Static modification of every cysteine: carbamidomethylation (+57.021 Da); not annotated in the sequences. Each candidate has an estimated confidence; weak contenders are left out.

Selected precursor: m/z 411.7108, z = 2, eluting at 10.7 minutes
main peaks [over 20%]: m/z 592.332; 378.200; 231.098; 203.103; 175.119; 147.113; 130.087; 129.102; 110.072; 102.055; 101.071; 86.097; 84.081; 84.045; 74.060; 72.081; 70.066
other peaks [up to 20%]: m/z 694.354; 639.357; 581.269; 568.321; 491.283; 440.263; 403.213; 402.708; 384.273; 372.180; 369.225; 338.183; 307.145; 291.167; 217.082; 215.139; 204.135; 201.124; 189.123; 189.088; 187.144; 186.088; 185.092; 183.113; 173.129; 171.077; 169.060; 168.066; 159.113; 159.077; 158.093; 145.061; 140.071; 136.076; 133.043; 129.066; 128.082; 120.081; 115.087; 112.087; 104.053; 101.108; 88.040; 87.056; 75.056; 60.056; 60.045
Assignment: TETLSSGK [90%]
Modifications: none; Formula: C33H59N9O15; Mass error: -7.3 ppm; Cleavages seen: 6 of 7; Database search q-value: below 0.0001; Protein: G protein-regulated inducer of neurite outgrowth 1 (Gprin1, Q3UNH4); Position in protein: 389-396; Taxon: Mus musculus; Precursor neutral mass: 821.407 Da; Order not fixed by the main ion series: T1-E2
Peak annotations: [(60.045, "S immonium"), (74.060, "a1"), (84.045, "E-H2O immonium"), (84.081, "K-NH3 immonium"), (86.097, "L/I immonium"), (101.108, "K immonium"), (102.055, "E immonium"), (129.102, "y1-H2O"), (130.087, "y1-NH3"), (147.113, "y1"), (203.103, "a2"), (204.135, "y2"), (231.098, "b2"), (291.167, "y3"), (378.200, "y4"), (402.708, "prec-H2O++"), (491.283, "y5"), (592.332, "y6")]

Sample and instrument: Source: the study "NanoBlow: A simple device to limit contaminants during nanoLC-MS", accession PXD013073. Sample: Mus musculus. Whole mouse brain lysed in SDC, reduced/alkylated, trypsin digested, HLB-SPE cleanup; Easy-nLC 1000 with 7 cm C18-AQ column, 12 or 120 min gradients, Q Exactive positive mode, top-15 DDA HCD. Recorded for this sample: material: brain tryptic digest; dose: 100 ng peptide injected. For digestion, trypsin was used. Instrument used: Q Exactive. Fragmentation used: HCD.